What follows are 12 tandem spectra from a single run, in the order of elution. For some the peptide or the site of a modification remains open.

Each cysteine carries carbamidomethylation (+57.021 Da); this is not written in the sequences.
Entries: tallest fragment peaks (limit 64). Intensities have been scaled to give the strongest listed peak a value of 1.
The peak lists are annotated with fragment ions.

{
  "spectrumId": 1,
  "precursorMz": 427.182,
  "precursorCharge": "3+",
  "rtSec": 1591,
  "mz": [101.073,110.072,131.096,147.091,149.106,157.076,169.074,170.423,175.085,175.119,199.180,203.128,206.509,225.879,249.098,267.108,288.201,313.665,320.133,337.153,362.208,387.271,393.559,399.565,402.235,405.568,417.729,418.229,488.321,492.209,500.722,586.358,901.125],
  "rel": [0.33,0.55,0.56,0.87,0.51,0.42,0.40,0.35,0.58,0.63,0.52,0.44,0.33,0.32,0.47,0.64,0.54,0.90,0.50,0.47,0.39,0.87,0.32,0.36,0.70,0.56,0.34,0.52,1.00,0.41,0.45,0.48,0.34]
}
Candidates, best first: no peptide assigned

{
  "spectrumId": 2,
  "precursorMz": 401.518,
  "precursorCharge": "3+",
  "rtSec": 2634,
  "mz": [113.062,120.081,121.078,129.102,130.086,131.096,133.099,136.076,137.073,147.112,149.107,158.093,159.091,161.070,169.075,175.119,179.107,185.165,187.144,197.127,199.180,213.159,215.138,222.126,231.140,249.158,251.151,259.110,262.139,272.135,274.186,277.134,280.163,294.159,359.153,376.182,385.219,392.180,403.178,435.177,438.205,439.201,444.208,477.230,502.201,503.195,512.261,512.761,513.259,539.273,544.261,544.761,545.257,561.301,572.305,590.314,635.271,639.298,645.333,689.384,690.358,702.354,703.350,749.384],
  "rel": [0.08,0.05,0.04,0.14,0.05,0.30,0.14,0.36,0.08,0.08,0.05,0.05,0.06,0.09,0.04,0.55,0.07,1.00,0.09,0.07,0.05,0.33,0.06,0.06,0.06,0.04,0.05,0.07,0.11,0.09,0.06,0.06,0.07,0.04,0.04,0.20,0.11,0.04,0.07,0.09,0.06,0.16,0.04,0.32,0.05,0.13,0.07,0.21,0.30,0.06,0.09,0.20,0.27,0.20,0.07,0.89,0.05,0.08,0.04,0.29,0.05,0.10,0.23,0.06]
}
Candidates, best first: no peptide assigned

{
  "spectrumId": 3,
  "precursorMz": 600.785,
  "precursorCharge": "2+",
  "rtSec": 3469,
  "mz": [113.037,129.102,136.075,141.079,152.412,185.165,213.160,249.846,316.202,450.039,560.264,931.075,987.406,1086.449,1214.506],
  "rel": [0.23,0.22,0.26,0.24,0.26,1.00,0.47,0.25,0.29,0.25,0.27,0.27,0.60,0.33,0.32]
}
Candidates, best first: unidentified

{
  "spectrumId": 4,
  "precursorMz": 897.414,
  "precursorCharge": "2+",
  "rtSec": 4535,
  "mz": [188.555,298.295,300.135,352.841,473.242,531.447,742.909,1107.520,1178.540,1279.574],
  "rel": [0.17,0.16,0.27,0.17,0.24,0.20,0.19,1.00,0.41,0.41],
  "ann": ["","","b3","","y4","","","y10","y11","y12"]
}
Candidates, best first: {"MPASQTAPTSEYGPSNR": "90%"}
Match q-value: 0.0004

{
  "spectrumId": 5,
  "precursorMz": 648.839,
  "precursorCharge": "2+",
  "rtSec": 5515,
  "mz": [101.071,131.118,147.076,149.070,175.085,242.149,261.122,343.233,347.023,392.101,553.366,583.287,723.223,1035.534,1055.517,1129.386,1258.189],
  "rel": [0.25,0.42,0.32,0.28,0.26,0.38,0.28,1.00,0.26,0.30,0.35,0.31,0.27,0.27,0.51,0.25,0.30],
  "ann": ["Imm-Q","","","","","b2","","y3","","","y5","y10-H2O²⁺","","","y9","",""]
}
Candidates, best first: {"IQEDEEPIPVK": "75%"}

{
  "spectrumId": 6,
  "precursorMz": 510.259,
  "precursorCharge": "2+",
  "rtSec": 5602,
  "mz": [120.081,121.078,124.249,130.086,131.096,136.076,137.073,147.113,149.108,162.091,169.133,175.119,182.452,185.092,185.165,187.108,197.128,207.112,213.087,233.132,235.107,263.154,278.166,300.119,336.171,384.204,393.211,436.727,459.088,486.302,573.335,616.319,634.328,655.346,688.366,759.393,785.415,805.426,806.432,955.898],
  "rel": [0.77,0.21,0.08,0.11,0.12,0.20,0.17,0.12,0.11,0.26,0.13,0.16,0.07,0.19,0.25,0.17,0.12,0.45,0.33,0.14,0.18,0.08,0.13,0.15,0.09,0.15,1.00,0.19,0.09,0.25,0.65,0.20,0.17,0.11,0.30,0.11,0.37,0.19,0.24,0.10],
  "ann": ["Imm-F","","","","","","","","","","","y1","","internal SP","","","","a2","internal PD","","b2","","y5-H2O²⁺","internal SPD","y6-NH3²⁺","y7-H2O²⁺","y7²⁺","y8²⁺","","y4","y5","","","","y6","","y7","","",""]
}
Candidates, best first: {"FSPDSPLTR": "90%"}
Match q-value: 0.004

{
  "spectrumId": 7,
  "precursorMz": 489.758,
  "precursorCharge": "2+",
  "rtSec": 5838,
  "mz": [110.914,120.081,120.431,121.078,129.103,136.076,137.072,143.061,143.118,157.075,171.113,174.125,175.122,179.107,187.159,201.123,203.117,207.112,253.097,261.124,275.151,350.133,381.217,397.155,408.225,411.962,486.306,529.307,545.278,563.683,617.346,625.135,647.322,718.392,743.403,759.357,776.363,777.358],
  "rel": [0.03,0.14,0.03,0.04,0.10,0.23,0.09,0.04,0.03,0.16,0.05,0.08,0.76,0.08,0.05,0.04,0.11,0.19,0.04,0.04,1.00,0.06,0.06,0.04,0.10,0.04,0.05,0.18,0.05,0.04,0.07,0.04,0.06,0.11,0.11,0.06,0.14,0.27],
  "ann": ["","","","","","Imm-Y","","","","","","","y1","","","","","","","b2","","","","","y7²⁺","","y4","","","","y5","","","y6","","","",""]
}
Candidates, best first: {"YPTMTPLR": "85%"}
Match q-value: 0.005

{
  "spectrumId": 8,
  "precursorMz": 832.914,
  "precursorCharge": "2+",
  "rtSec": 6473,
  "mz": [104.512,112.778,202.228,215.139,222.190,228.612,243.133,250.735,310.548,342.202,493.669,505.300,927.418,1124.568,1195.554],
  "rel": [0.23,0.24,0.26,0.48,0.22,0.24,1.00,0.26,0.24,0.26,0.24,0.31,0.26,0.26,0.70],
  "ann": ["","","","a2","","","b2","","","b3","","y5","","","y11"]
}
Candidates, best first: {"LEVQTTMNQDALSSK": "90%"}
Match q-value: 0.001

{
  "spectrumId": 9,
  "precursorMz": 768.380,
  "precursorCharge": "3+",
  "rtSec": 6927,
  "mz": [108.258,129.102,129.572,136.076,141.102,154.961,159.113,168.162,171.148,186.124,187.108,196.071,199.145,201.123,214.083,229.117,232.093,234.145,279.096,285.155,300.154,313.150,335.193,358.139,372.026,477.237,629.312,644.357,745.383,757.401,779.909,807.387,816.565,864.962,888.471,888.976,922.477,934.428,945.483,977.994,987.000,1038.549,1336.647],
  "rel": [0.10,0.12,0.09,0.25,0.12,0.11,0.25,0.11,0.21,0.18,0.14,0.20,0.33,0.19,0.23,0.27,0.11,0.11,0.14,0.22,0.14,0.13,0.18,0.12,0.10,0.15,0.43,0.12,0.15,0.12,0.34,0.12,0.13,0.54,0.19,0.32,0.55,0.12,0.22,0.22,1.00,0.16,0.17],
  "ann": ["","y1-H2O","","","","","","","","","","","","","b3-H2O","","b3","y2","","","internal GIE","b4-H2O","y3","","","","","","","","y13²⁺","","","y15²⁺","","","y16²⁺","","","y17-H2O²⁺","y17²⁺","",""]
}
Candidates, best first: {"GSSVEDGIERPLLQEQTETSK": "90%"}
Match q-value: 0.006

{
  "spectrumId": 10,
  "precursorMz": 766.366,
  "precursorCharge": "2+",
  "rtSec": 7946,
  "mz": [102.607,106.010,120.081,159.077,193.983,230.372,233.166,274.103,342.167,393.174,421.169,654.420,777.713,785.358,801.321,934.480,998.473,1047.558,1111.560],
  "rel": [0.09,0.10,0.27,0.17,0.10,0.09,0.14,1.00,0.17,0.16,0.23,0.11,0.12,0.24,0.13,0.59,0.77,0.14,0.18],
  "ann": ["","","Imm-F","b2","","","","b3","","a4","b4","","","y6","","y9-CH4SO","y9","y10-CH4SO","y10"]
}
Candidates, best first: {"TGDFLGGVNYM[Oxidation]VSR": "90%"}
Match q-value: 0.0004

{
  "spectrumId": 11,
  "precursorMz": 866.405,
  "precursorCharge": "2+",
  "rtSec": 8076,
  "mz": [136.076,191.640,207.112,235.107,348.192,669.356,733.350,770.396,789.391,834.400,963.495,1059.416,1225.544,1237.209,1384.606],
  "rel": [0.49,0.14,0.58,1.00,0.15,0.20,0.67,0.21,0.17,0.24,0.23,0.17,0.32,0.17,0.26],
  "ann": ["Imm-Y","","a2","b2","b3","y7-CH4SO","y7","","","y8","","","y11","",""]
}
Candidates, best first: {"YAISADEFTPDM[Oxidation]VGAK as its M+1 isotope": "90%"}

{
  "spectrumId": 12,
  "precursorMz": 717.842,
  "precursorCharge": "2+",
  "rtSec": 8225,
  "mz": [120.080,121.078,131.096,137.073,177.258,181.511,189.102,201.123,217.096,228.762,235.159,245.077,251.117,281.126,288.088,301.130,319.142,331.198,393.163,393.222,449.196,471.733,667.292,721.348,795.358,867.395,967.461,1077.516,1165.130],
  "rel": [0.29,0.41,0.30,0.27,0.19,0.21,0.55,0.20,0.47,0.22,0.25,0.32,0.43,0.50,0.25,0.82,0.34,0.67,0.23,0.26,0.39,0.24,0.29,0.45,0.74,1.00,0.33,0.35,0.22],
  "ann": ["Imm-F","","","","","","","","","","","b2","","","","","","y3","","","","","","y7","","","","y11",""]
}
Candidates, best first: {"EDIGGEIGAFDPSK": "75%"}

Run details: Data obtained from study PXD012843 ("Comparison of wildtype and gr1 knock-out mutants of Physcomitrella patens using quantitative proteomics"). Sample from Physcomitrium patens. 15N metabolic labelling of protonema, mill homogenisation, SDS extraction, FASP tryptic digestion; nanoLC C18 50 cm gradient on Q Exactive Plus, positive mode, top-12 HCD data-dependent acquisition. Sample details: material: protonema; treatment: low light; mixed genotypes: wild type background (plastid roGFP2 sensor line) and gr1 knockout. enzyme=trypsin. Spectra were acquired by HCD fragmentation.